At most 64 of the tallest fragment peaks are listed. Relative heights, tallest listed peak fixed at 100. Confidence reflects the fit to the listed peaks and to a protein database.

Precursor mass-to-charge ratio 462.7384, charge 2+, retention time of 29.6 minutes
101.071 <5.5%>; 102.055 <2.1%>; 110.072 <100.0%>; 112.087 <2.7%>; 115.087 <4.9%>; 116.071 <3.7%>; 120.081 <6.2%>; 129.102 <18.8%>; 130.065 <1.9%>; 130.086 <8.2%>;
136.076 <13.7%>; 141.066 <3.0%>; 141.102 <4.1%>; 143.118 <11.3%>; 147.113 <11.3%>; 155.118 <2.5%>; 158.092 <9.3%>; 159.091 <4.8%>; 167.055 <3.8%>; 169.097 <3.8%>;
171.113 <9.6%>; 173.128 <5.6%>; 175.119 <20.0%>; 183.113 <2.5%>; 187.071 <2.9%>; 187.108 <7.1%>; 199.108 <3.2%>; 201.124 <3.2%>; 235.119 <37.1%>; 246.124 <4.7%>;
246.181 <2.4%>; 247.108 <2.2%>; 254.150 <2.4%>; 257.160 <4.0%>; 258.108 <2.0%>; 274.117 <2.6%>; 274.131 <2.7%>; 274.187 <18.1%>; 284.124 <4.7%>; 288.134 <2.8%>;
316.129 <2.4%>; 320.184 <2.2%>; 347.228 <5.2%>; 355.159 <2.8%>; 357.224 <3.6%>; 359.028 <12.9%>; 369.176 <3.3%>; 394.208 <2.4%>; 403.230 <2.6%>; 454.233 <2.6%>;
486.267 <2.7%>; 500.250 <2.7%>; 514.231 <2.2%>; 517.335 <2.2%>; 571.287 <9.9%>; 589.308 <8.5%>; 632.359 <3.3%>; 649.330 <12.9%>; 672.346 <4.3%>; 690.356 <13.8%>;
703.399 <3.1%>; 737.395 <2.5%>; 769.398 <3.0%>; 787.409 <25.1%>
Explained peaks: imm(H) 110.072; b2 235.119; y6 787.409; y1 175.119; y2 274.187; y5 690.356; PT-CO internal 171.113; y1-NH3 158.092; y4 589.308; imm(W) 159.091; y5-H2O 672.346; y2-NH3 257.160; PT internal 199.108; y6-H2O 769.398; TW internal 288.134; imm(R-NH3) 112.087; y3 403.230; y6(2+) 394.208; WE internal 316.129; PTWE internal 514.231; imm(E) 102.055
Proposed peptides:
* HPTWEVR [99%]
Modifications: none
Mass error: +1.0 ppm
Observed mass: 923.462 Da
Order not shown by the fragments: none

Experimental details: Species: Synechococcus elongatus PCC 7942 = FACHB-805. Sample conditions: strain: PCC 7942; material: isolated thylakoid membranes; genotype: wild type; medium: BG11; treatment: growth light (40 µmol photons m-2 s-1); time: 14 days. The proteins had been digested by trypsin. Spectra were acquired on Q Exactive.